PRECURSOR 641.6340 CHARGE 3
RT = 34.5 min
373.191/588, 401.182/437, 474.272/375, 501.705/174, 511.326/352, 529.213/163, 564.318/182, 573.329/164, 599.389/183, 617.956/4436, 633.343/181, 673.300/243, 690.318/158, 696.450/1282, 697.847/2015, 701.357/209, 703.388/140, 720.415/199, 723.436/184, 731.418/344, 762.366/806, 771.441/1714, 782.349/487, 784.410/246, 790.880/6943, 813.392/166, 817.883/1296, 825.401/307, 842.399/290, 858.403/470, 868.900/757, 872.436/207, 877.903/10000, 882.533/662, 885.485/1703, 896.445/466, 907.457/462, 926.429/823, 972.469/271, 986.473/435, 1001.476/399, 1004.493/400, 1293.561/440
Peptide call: APC(pam)GEGTNTWDRFELR
Match confidence: 40%
Precursor neutral mass: 1921.880 Da
Annotation: {"y14(2+)": 877.903, "y13(2+)": 790.880, "y15(3+)": 617.956, "y11(2+)": 697.847, "y15(2+)": 926.429, "y12(2+)": 762.366, "y14-18(2+)": 868.900, "y7-17": 1004.493, "y5": 720.415, "y4": 564.318, "b5": 529.213, "y5-17": 703.388}

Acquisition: Taxonomy: Arabidopsis thaliana. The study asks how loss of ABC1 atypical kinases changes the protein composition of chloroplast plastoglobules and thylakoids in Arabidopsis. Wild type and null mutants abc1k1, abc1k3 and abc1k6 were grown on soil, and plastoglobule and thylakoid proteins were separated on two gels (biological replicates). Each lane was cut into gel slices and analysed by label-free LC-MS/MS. Sample conditions: strain: Col-0; time: 2.5 weeks growth; medium: soil, 16 hour photoperiod. The peptides come from proteins digested with trypsin. Instrument = Q Exactive.